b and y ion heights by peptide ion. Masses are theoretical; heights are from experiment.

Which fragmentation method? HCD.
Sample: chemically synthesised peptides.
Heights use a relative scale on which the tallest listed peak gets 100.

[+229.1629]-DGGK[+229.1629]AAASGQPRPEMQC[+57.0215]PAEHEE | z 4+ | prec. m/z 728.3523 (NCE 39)
148.060 6 y(1)+
277.103 5 y(2)+
345.197 22 b(1)+
402.219 3 b(2)+
408.753 10 b(4)++
414.162 50 y(3)+
444.271 12 b(5)++
459.240 2 b(3)+
479.790 23 b(6)++
515.308 22 b(7)++
518.963 12 b(12)+++
543.205 7 y(4)+
558.824 12 b(8)++
587.335 17 b(9)++
594.328 35 b(14)+++
614.242 2 y(5)+
638.009 29 b(15)+++
651.364 39 b(10)++
680.695 73 b(16)+++
699.891 3 b(11)++
711.294 9 y(6)+
734.038 100 b(17)+++
766.389 10 b(18)+++
777.941 5 b(12)++
790.068 53 b(19)+++
833.082 34 b(20)+++
890.989 5 b(14)++
956.509 4 b(15)++
1020.538 11 b(16)++
1100.554 7 b(17)++
1184.599 3 b(19)++
1301.721 2 b(10)+

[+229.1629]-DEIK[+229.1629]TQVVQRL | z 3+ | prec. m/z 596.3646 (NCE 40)
288.203 6 y(2)+
416.262 6 y(3)+
472.794 27 b(4)++
515.330 12 y(4)+
523.318 26 b(5)++
587.348 100 b(6)++
600.885 18 y(8)++
614.398 13 y(5)+
636.882 79 b(7)++
686.416 39 b(8)++
742.457 15 y(6)+
750.445 30 b(9)++
843.505 12 y(7)+

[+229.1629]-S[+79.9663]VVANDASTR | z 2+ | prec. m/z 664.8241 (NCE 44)
175.119 56 y(1)+
276.167 9 y(2)+
363.199 7 y(3)+
397.169 14 b(1)+
417.209 6 y(8)++
434.236 100 y(4)+
496.237 2 b(2)+
549.263 5 y(5)+
595.305 10 b(3)+
663.306 5 y(6)+
666.343 4 b(4)+
734.343 13 y(7)+
833.411 11 y(8)+
895.412 3 b(6)+
932.480 6 y(9)+